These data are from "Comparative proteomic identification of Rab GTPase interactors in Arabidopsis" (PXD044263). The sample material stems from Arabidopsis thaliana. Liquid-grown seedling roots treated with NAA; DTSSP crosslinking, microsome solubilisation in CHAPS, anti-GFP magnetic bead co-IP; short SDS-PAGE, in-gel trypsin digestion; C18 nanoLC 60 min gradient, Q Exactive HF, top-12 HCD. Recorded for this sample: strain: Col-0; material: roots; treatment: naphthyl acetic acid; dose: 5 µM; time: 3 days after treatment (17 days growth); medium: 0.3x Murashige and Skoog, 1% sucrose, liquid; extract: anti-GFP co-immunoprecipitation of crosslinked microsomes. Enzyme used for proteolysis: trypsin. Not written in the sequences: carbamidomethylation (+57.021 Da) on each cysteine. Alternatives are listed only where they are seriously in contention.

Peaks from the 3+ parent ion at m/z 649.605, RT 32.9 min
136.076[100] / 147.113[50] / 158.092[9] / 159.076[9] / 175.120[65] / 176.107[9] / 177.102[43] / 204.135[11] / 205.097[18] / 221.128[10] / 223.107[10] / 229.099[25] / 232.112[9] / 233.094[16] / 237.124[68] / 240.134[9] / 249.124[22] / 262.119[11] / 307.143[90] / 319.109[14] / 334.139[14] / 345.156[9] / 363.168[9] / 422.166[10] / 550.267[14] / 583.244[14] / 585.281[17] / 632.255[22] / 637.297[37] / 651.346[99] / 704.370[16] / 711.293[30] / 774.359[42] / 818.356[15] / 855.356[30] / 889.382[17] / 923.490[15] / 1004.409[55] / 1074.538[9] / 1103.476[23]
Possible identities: {"GGFTYSACVDDHSKDCK": 0.99}
Formula: C80H119N23O30S2
Calculated monoisotopic mass: 1945.7935 Da
Intensity explained: 58%
Bonds covered: 13 of 16
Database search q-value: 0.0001
Measured neutral mass: 1945.793 Da
Residues whose order the peaks leave open: G1-F3, S6-A7
Fragment assignments: [(136.08, "Imm-Y"), (147.11, "y1"), (159.08, "internal-SA"), (177.10, "internal-GF-CO"), (205.10, "internal-GF"), (221.13, "internal-FT-CO"), (249.12, "internal-FT"), (262.12, "b3"), (307.14, "y2"), (319.11, "internal-SAC"), (345.16, "b4-H2O"), (363.17, "b4"), (422.17, "y3"), (550.27, "y4"), (632.26, "y10(2+)"), (637.30, "y5"), (711.29, "y12(2+)"), (774.36, "y6"), (889.38, "y7"), (1004.41, "y8"), (1103.48, "y9")]